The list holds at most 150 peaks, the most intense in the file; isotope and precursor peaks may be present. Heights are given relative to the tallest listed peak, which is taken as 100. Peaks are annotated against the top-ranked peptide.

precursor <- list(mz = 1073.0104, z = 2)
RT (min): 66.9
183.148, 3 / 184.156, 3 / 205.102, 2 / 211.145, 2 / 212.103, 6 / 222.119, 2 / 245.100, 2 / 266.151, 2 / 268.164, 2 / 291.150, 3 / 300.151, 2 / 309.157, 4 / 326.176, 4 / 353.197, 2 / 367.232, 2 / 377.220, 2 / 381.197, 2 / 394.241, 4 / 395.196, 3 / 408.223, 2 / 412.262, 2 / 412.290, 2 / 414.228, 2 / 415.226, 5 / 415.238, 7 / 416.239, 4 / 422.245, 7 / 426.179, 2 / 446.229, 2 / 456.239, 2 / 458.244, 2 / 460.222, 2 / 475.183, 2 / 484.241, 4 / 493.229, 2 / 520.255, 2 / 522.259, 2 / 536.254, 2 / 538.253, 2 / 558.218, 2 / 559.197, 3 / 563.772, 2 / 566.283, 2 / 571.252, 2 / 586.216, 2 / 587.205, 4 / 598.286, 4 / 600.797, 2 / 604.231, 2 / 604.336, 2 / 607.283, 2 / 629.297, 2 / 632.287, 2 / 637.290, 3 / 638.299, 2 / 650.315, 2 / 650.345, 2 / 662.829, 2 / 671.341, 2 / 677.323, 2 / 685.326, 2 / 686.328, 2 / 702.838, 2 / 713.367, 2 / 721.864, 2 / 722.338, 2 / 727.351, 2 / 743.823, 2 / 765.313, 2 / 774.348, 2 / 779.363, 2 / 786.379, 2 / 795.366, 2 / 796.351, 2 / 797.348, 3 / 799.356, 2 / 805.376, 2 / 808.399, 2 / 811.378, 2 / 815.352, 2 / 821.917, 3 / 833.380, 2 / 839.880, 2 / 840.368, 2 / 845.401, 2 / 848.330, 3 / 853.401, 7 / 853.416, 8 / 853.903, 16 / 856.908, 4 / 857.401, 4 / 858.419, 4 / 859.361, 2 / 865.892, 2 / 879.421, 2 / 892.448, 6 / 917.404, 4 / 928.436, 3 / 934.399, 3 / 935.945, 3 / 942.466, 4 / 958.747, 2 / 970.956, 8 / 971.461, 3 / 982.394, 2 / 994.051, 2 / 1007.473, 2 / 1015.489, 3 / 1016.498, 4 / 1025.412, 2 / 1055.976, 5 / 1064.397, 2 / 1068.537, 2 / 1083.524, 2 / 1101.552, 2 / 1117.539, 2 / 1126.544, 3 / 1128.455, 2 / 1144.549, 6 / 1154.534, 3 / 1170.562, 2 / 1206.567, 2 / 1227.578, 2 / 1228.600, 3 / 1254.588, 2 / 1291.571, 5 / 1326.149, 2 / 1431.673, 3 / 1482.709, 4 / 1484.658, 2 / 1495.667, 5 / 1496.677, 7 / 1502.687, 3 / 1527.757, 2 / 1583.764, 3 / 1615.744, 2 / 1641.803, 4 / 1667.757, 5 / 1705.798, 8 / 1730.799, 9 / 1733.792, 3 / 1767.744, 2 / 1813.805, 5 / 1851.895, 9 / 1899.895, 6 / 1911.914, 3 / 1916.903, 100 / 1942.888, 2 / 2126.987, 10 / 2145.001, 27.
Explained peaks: 268.164 [int. PIG]; 309.157 [int. PNP]; 326.176 [b3]; 415.238 [y3]; 416.239 [y3 iso1]; 484.241 [int. PIGSE]; 598.286 [int. PIGSEN]; 650.345 [b6]; 853.416 [y15^2+]; 856.908 [b16-H2O^2+]; 857.401 [b16-NH3^2+]; 865.892 [b16^2+]; 892.448 [y7]; 970.956 [b18^2+]; 971.461 [b18^2+ iso1]; 1015.489 [y18^2+]; 1431.673 [y13-CH4SO]; 1482.709 [b14]; 1495.667 [y13]; 1496.677 [y13 iso1]; 1583.764 [b15]; 1641.803 [y15-CH4SO]; 1705.798 [y15]; 1730.799 [b16]; 1899.895 [y17-NH3]; 1916.903 [y17]; 2145.001 [precursor]
Best candidate: DIPNPIGSENSEKTTM(ox)PLW [confident, 99%]
Molecular formula: C93H145N23O33S
Explained intensity: 42%
Backbone bonds with an ion: 10 of 18
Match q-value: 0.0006

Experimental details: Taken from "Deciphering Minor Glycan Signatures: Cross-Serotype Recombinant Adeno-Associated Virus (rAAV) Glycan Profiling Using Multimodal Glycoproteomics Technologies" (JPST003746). Experimental condition: organism: adeno-associated virus (recombinant vector); strain: AAV serotype 5; material: purified recombinant AAV vector preparation. Cleaved with Asp-N. For these measurements the instrument was timsTOF fleX MALDI-2.